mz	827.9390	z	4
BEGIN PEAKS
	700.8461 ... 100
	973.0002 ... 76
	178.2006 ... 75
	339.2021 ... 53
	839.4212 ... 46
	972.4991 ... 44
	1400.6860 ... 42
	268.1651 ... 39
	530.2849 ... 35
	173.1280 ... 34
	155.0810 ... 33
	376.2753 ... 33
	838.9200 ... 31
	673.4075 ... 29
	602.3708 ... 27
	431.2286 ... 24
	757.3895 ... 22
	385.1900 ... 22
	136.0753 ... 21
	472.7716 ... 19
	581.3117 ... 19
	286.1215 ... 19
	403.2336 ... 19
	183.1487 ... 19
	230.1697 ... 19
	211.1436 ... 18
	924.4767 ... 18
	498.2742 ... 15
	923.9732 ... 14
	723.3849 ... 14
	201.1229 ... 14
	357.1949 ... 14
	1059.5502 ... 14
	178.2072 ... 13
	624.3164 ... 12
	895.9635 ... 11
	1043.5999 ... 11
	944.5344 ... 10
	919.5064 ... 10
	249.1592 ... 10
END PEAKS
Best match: SLPLQPGMVITVEPGIYIPEDDRDAPEK[+229.1629] (strong, 90%)
Formula: C145[13C]4H239N34[15N]O47S; Monoisotopic mass: 3307.7213 Da; Share of listed intensity explained: 81%; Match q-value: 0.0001; Protein's organism: Mus musculus; Residues the ladder does not order: S1-L2, P3-E13, G15-I16, P19-D21, R23-D24, P26-E27
Interpreted peaks: 700.8461 y(10)++, 973.0002 y(15)++ iso1, 339.2021 PLQ internal, 839.4212 y(12)++ iso1, 972.4991 y(15)++, 1400.6860 y(10), 268.1651 PGI internal, 530.2849 y(7)++, 173.1280 a(2), 155.0810 PG internal, 376.2753 y(1), 838.9200 y(12)++, 673.4075 y(4), 602.3708 y(3), 431.2286 PGIY internal, 757.3895 y(11)++, 385.1900 PGMV internal, 136.0753 Y immonium, 472.7716 y(6)++, 286.1215 PGM internal, 183.1487 LP-CO internal, 230.1697 whole tag, 211.1436 LP internal, 924.4767 y(14)++ iso1, 498.2742 PGMVI internal, 923.9732 y(14)++, 201.1229 b(2), 624.3164 PLQPGM internal, 944.5344 y(6)

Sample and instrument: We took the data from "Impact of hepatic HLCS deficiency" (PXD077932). The analysed material came from Mus musculus. Digest: trypsin. The instrument in this experiment was Orbitrap Fusion Lumos; ions were fragmented by HCD.